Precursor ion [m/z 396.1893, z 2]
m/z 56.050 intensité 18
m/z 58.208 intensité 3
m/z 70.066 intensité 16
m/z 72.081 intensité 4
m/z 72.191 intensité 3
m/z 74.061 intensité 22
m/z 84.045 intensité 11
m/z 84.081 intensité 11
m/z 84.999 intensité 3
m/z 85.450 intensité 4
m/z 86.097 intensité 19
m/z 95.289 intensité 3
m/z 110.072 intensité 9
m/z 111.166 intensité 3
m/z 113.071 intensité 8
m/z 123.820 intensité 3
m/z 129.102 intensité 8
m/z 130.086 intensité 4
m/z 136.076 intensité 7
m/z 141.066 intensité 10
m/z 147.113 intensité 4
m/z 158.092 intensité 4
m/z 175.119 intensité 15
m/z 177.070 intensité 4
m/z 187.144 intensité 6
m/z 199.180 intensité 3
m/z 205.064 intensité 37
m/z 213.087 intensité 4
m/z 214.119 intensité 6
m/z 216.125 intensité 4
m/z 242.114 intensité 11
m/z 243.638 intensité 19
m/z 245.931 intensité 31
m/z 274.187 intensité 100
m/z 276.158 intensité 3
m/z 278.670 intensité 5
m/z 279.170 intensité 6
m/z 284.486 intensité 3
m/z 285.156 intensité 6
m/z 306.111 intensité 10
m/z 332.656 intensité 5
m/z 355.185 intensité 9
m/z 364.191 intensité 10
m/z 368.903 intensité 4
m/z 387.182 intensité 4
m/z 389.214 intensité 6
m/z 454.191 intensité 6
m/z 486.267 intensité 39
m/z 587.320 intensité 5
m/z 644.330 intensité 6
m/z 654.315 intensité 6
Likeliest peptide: M[Oxidation]GTPDVR (confident, 99%)
Mods: oxidation on M1 | Molecular formula: C31H54N10O12S | Matched intensity: 61% | Taxon: Mus musculus | Precursor neutral mass: 790.364 Da | Cleavage: one end was not made by the enzyme | Stretches of unproven order: none
Labelled peaks:
  70.066 Imm-P
  72.081 Imm-V
  74.061 Imm-T
  141.066 b2-CH4SO
  158.092 y1-NH3
  175.119 y1
  177.070 a2
  205.064 b2
  213.087 internal PD
  242.114 b3-CH4SO
  243.638 y4(2+)
  274.187 y2
  285.156 y5-H2O(2+)
  306.111 b3
  364.191 precursor-CH4SO(2+)
  387.182 precursor-H2O(2+)
  389.214 y3
  454.191 b5-CH4SO
  486.267 y4
  587.320 y5
  644.330 y6

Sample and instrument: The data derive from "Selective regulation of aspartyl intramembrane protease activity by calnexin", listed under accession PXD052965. Material from Mus musculus was analysed. Sample details: material: testis; treatment: immunoprecipitation with anti-SPPL2c beads; extract: 0.5% DDM lysate, on-bead tryptic digest. The digest was prepared with trypsin. These spectra were measured on Q Exactive HF.